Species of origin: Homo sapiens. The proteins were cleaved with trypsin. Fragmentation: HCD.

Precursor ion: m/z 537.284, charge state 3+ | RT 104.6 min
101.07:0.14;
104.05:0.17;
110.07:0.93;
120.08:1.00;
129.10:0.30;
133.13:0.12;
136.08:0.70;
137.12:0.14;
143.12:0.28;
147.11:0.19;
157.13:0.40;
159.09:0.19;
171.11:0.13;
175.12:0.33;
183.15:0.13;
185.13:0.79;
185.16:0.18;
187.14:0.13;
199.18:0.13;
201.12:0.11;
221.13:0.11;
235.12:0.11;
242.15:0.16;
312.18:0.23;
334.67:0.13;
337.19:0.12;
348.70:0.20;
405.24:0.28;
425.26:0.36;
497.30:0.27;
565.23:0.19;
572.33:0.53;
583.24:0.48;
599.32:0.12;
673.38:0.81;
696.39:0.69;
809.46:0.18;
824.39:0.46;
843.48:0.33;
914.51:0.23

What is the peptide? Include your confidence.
{"N(deam)AHSTAIAGLTFLHR": "near certain, 99%"}

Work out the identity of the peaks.
Imm-H (110.07) | Imm-F (120.08) | GL-CO internal (143.12) | AI-CO internal (157.13) | GL internal (171.11) | y1 (175.12) | AI internal (185.13) | IAG internal (242.15) | y2 (312.18) | y5^2 (337.19) | y3 (425.26) | b6-H2O (565.23) | y4 (572.33) | b6 (583.24) | y5 (673.38) | b9 (824.39) | y7 (843.48) | y8 (914.51)

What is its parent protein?
WD repeat-containing protein 36 (WDR36, Q8NI36), residues 274 to 288.

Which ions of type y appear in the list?
y1, y2, y3, y4, y5, y7 and y8.

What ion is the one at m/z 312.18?
Identity of m/z 312.18: y2 - the last 2 residues (HR), charge 1+.